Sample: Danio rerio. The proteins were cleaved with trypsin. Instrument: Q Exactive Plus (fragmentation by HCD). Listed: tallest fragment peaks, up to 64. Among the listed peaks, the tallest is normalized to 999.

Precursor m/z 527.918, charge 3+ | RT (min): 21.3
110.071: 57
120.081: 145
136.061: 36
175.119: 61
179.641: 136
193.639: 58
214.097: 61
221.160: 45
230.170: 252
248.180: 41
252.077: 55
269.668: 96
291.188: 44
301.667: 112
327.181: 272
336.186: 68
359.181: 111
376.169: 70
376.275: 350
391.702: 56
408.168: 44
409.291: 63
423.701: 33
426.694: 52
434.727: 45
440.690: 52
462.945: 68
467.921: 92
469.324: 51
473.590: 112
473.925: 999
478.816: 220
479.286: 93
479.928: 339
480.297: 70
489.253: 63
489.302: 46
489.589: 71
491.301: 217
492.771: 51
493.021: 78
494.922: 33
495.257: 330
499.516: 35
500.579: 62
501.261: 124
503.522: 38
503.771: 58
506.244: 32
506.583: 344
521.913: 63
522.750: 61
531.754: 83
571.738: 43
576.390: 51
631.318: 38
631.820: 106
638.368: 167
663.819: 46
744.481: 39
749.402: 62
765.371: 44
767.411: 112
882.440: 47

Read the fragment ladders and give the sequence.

Precursor m/z 527.918, charge 3+, neutral mass 1580.732 Da.

y ladder, starting at 19.018 for water plus a proton, read from the C-terminus:
y1 376.275: +357.257 = K(+229.16)
y2 491.301: +115.026 = D
y3 638.368: +147.067 = F
y4 767.411: +129.043 = E
y5 882.440: +115.029 = D
Last y ion to MH+: 699.30 = unidentified residues

So far the sequence reads [gap 699.30]DEFDK(tmt), with masses in place of the unread parts.

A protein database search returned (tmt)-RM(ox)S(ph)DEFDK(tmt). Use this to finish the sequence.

(tmt)-RM(ox)S(ph) weighs 699.298, for the gap of 699.30.
The whole peptide comes to 1580.731 Da, against 1580.732 measured.

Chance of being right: 99%
Marked peaks:
376.275: y1
491.301: y2
638.368: y3
767.411: y4
882.440: y5
193.639: b1++
408.168: b4++
749.402: y4-H2O
301.667: b3-H3PO4++
359.181: b4-H3PO4++
423.701: b5-H3PO4++
495.257: precursor-H3PO4+++
506.583: precursor-CH4SO+++
521.913: precursor-H2O+++
120.081: imm(F)
230.170: intact tag